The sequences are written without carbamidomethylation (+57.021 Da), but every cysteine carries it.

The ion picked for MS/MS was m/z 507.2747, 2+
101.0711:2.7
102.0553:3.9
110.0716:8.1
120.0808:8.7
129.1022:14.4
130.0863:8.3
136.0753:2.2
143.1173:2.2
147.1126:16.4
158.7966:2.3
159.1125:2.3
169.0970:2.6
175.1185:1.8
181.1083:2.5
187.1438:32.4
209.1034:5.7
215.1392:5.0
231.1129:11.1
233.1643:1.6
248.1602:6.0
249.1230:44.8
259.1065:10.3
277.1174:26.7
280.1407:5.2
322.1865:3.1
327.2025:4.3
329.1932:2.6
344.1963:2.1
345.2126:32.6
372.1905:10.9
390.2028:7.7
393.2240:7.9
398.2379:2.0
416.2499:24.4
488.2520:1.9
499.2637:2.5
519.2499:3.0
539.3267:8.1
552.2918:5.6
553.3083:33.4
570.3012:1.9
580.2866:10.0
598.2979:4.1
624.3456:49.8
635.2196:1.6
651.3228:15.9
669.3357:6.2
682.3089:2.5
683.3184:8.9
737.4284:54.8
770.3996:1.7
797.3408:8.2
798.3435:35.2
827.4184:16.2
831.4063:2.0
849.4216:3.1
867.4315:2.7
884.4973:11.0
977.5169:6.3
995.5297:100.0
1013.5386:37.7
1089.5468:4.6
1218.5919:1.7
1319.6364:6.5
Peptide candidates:
#1 EFLAHAPTK (almost certain)
Elemental formula: C47H72N12O13; Calculated monoisotopic mass: 1012.5342 Da; Precursor error: +0.7 ppm; Bonds covered: 8 of 8; From protein: Retinitis pigmentosa 9 protein (RP9, Q8TA86); Species: Homo sapiens; Precursor neutral mass: 1012.535 Da; Order not fixed by the main ion series: none
Fragment assignments:
- y1, 147.1126
- y2, 248.1602
- y3, 345.2126
- y4, 416.2499
- y5, 553.3083
- y6, 624.3456
- y7, 737.4284
- y8, 884.4973
- b2, 277.1174
- b3, 390.2028
- b5, 598.2979
- b6, 669.3357
- b8, 867.4315
- y1-H2O, 129.1022
- y1-NH3, 130.0863
- y3-H2O, 327.2025
- y4-H2O, 398.2379
- b2-H2O, 259.1065
- b3-H2O, 372.1905
- b5-H2O, 580.2866
- b6-H2O, 651.3228
- b8-H2O, 849.4216
- a1, 102.0553
- a2, 249.1230
- a5, 570.3012
- p, 1013.5386
- internal AP, 169.0970
- internal AH-CO, 181.1083
- internal AH, 209.1034
- internal AHA, 280.1407
- internal LAH, 322.1865
- internal LAHA, 393.2240
- imm. H, 110.0716
- imm. F, 120.0808

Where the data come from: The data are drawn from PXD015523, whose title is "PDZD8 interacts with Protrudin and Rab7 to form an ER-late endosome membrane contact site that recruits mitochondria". Derived from Homo sapiens. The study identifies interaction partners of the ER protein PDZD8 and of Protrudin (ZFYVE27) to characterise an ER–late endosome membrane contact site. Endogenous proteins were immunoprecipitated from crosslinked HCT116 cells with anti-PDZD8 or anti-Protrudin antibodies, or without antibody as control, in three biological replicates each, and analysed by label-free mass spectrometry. The protease here was trypsin. The experiment used Q Exactive Plus as its mass spectrometer. Peaks come from MaxQuant's processed lists, in which most multiply charged fragments are given as 1+.